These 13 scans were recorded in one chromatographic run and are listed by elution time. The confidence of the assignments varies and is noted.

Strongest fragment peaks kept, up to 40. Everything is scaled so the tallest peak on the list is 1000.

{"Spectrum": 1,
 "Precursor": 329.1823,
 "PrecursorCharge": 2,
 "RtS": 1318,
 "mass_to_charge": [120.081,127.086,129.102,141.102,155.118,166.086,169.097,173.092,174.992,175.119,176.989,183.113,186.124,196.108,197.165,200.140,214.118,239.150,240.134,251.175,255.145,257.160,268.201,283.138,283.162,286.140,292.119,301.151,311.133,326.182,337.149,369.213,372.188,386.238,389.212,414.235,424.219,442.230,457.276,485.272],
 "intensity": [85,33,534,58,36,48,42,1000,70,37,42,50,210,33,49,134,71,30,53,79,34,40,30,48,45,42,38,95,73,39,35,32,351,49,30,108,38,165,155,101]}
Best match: AKGDIPG, probability 0.85; alternatively anything else, probability 0.15
Modified residues: none; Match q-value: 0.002; Stretches of unproven order: A1-K2, P6-G7
Identified fragments:
173.09 y2
183.11 b2-NH3
186.12 internal KG
200.14 b2
239.15 b3-H2O
240.13 b3-NH3
257.16 b3
286.14 internal GDI
301.15 internal KGD
372.19 b4
414.24 internal KGDI
457.28 a5
485.27 b5

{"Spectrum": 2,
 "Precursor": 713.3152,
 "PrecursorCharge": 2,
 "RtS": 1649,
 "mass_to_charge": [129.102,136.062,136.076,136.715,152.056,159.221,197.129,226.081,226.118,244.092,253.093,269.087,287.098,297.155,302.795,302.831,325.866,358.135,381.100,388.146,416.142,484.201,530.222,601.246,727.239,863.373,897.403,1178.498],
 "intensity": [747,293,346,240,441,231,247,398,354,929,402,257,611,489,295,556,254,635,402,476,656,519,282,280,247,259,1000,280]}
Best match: GDNEIPQAATAHDS, probability 0.90
Modified residues: none; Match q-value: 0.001; Stretches of unproven order: G1-N3, P6-A8, T10-A11, H12-S14
Identified fragments:
269.09 b3-H2O
287.10 b3
297.16 internal PQA
358.14 y3
388.15 a4
416.14 b4
530.22 y5
601.25 y6
897.40 y9

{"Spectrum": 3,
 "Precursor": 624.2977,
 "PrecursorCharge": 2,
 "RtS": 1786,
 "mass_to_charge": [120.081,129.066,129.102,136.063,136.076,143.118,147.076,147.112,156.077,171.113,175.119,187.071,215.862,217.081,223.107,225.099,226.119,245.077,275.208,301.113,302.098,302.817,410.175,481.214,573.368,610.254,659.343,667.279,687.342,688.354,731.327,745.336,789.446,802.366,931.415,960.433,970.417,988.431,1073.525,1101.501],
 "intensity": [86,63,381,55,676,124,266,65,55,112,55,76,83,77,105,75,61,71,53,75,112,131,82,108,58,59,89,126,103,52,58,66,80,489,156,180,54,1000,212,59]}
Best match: AGDRTSVDEGIGA, probability 0.99
Modified residues: none; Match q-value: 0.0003; Stretches of unproven order: A1-G2, D3-V7, G12-A13
Identified fragments:
129.07 b2
147.08 y2
302.10 internal DEG
659.34 a7
687.34 b7
802.37 b8
931.42 b9
960.43 a10
970.42 b10-H2O
988.43 b10

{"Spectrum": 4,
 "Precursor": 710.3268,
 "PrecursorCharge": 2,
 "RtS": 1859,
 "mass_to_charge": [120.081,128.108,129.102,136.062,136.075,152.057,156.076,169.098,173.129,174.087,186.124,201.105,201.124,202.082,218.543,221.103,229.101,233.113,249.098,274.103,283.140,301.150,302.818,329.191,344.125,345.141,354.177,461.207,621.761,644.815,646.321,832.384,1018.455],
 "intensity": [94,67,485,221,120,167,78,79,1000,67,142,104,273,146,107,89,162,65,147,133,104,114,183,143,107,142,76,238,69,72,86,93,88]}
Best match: TVNSGEADGKPMDV, probability 0.90
Modified residues: none; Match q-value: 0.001; Stretches of unproven order: T1-V2, N3-S4, G5-E6, A7-D8, G9-K10, P11-M12, D13-V14
Identified fragments:
173.13 a2
201.12 b2
233.11 y2
274.10 internal SGE
283.14 internal VNS-H2O
301.15 internal VNS
344.13 internal PMD
345.14 internal SGEA
461.21 y4
646.32 y6
832.38 y8
1018.46 y10

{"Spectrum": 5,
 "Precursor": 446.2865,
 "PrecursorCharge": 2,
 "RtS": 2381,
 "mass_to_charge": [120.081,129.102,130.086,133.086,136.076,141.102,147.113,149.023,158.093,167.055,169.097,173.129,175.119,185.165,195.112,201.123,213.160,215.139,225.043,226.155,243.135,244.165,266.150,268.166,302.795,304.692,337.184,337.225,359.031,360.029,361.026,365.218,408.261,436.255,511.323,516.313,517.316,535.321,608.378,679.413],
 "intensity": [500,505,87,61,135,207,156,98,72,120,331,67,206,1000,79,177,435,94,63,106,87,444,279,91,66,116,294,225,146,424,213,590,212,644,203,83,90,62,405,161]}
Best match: IVAPPAVPK, probability 0.99
Modified residues: none; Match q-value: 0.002; Stretches of unproven order: I1-V2, P5-V7
Identified fragments:
129.10 y1-H2O
130.09 y1-NH3
147.11 y1
185.17 a2
213.16 b2
226.16 y2-H2O
244.17 y2
266.15 internal APP
268.17 internal VAP
304.69 y6 2+
337.18 internal APPA
365.22 internal VAPP
511.32 y5
608.38 y6
679.41 y7

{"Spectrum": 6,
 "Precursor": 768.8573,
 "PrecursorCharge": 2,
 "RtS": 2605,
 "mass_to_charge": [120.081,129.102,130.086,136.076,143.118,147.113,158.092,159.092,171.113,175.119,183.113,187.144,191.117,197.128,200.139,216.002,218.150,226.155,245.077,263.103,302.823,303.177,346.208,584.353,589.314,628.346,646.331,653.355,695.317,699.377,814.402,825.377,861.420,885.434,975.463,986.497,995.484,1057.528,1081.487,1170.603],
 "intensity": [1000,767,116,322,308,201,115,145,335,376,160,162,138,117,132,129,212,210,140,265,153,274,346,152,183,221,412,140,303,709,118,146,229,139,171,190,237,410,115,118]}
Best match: VAFDENSQGGWGAAK, probability 0.99
Modified residues: none; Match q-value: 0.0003; Stretches of unproven order: V1-A2, F3-E5, S7-Q8, G10-W11, G12-A13
Identified fragments:
120.08 immonium F
129.10 y1-H2O
130.09 y1-NH3
143.12 a2
147.11 y1
159.09 immonium W
171.11 b2
200.14 y2-H2O
218.15 y2
346.21 y4
589.31 y6
646.33 y7
861.42 y9
975.46 y10

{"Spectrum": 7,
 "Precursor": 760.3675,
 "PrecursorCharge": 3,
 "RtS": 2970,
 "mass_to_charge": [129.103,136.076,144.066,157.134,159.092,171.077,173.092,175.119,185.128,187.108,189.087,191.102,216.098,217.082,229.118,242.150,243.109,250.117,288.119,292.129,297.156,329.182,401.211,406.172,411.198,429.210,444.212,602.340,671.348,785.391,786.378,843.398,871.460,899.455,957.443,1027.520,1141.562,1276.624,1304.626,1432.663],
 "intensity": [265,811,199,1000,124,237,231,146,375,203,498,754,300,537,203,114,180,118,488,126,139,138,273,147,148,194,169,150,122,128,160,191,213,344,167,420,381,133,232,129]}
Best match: AIGDARDSLQNYQGGVSGAIDTA, probability 0.90
Modified residues: none; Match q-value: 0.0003; Stretches of unproven order: A1-I2, D4-S8, G14-D21, T22-A23
Identified fragments:
136.08 immonium Y
157.13 a2
173.09 y2-H2O
185.13 b2
187.11 internal VS
189.09 internal DT-CO
191.10 y2
216.10 internal SGA
217.08 internal DT
229.12 internal ID
242.15 b3
243.11 internal QN
288.12 y3-H2O
292.13 internal YQ
329.18 internal SLQ
406.17 internal QNY
444.21 internal DSLQ
786.38 b8
871.46 a9
899.46 b9
1027.52 b10
1141.56 b11
1276.62 a12
1304.63 b12
1432.66 b13

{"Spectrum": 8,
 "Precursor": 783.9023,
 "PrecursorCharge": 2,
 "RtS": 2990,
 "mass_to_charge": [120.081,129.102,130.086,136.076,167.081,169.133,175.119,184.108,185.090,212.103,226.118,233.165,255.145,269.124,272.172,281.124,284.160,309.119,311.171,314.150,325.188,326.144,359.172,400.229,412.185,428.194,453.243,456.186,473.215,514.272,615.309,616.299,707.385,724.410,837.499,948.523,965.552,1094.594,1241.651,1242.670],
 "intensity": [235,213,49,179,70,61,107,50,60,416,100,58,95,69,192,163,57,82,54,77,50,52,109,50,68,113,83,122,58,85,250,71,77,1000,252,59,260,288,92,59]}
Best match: GGPNFEQLPINQPR, probability 0.99
Modified residues: none; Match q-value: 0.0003; Stretches of unproven order: G1-P3, P9-I10
Identified fragments:
120.08 immonium F
175.12 y1
184.11 a3
212.10 b3
226.12 internal QP
255.15 y2-NH3
269.12 internal GPN
272.17 y2
309.12 b4-NH3
325.19 internal PIN
326.14 b4
359.17 internal PNF
400.23 y3
453.24 internal PINQ
456.19 b5-NH3
473.22 b5
514.27 y4
707.39 y6-NH3
724.41 y6
837.50 y7
948.52 y8-NH3
965.55 y8
1094.59 y9
1241.65 y10

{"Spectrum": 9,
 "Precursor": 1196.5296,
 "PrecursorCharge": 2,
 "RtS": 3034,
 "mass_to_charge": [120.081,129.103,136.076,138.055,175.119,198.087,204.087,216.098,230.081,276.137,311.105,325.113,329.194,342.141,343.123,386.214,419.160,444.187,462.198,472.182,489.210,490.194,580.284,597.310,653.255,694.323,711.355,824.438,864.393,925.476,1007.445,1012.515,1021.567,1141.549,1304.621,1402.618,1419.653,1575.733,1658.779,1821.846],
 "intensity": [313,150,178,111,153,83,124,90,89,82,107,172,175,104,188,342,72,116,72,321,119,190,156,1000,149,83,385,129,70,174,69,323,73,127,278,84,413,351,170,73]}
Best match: QSGSFYM(+15.99)GVDYESTLNPNGPGR, probability 0.99
Modified residues: oxidation on M7; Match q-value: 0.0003; Stretches of unproven order: Q1-S2, G3-M7, G8-V9, P17-N18, P20-G21
Identified fragments:
120.08 immonium F
136.08 immonium Y
175.12 y1
198.09 b2-H2O
216.10 b2
311.11 internal YM(+15.99)
329.19 y3
342.14 b4-H2O
343.12 b4-NH3
386.21 y4
419.16 internal M(+15.99)GVD
489.21 b5-H2O
490.19 b5-NH3
580.28 y6-NH3
597.31 y6
653.26 b6-NH3
694.32 y7-NH3
711.36 y7
824.44 y8
925.48 y9
1012.52 y10
1141.55 y11
1304.62 y12
1402.62 y13-NH3
1419.65 y13
1575.73 y15
1658.78 y16-CH4SO
1821.85 y17-CH4SO

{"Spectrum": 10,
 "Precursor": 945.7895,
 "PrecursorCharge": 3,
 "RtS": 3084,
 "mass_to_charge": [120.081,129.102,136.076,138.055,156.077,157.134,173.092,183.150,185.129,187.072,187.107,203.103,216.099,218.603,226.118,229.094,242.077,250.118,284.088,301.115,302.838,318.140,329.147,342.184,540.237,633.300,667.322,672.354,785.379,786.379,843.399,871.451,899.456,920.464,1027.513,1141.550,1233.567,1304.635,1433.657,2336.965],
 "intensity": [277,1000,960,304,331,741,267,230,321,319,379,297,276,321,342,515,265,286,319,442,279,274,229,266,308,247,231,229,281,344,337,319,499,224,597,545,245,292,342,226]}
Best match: AIGDARDSLQNYQGGVSGAIDTASAVNNA, probability 0.90
Modified residues: none; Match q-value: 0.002; Stretches of unproven order: A1-I2, G3-S8, Q13-V26, N27-A29
Identified fragments:
136.08 immonium Y
157.13 a2
185.13 b2
187.07 y2-NH3
216.10 internal SGA
301.12 y3-NH3
318.14 y3
786.38 b8
899.46 b9
1027.51 b10
1141.55 b11
1304.64 b12

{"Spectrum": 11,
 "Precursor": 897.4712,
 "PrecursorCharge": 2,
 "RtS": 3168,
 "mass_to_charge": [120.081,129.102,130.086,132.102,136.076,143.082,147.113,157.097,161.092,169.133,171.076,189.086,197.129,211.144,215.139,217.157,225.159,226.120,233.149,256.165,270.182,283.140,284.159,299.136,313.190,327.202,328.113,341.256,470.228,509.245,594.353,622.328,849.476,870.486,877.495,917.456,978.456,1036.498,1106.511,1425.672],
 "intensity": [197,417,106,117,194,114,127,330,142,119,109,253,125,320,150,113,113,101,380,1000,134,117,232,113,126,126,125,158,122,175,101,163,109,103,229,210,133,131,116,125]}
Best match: VGVLGSVQHPGSVEGASTL, probability 0.85; alternatively anything else, probability 0.15
Modified residues: none; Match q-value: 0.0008; Stretches of unproven order: V1-G2, L4-H9, P10-S17
Identified fragments:
129.10 a2
132.10 y1
157.10 b2
161.09 internal ST-CO
171.08 internal ST-H2O
189.09 internal ST
215.14 y2-H2O
233.15 y2
256.17 b3
270.18 internal GVL
327.20 internal GVLG
470.23 internal PGSVE
877.50 b9
917.46 y10
1036.50 y11-H2O

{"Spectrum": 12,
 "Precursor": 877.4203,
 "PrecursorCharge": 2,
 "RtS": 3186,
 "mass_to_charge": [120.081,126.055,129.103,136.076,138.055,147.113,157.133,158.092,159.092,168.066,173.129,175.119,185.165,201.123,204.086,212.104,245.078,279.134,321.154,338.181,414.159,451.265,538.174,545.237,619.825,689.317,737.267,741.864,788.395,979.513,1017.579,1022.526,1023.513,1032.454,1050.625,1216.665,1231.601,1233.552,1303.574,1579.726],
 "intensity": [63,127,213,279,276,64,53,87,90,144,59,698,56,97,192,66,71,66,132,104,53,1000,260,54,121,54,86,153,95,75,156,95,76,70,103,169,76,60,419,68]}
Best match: VGDEDAQPVALADIYR with a sodium ion in place of a proton (+21.982 Da) (unlocalised), probability 0.40; alternatively anything else, probability 0.60
Identified fragments:
129.10 a2
136.08 immonium Y
158.09 y1-NH3
175.12 y1
245.08 internal ED
321.15 y2-NH3
338.18 y2
451.27 y3
538.17 b5
737.27 b7
1017.58 y9
1216.67 y11
1303.57 b13
1579.73 b15

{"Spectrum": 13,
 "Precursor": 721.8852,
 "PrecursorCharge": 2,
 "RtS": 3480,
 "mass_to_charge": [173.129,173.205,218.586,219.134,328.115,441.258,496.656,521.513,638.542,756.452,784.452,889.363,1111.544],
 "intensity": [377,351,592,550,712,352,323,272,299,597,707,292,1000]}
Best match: ANVRFPVPDDITV, probability 0.90
Modified residues: none; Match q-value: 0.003; Stretches of unproven order: A1-R4, F5-V7, P8-D10, T12-V13
Identified fragments:
219.13 y2
328.12 internal PDD
441.26 b4
756.45 a7
784.45 b7
1111.54 b10

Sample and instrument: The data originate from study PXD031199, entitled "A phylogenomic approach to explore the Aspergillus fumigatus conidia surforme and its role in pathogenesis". Sample conditions: material: conidial surface peptides (trypsin shaving); medium: potato dextrose agar. For digestion, trypsin was used. The peptides were measured on Q Exactive HF.